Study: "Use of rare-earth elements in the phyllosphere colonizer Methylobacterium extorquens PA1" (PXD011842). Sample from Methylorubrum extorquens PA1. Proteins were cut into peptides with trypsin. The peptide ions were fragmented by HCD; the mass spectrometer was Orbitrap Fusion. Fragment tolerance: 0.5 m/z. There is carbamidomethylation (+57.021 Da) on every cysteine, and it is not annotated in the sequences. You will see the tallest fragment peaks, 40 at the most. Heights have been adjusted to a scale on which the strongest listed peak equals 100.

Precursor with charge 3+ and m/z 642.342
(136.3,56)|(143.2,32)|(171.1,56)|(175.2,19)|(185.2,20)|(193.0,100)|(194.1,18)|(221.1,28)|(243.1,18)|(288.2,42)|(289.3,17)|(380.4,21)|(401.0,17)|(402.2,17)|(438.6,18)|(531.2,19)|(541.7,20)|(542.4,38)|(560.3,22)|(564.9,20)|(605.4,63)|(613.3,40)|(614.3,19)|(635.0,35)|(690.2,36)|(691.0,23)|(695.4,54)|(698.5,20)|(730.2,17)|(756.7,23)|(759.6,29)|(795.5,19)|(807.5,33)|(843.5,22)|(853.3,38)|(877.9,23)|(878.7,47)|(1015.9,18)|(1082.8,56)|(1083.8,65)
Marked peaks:
143.2: a2
171.1: b2
175.2: y1
288.2: y2
380.4: y6^2+
635.0: y10^2+
759.6: y6
843.5: b7
877.9: y14^2+
1082.8: y9
Best hit: VADENQWPLIDLKDLR (99%)
Calculated monoisotopic mass: 1924.0054 Da
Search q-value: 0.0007
Order not shown by the fragments: V1-A2, D3-Q6, P8-I10, D11-D14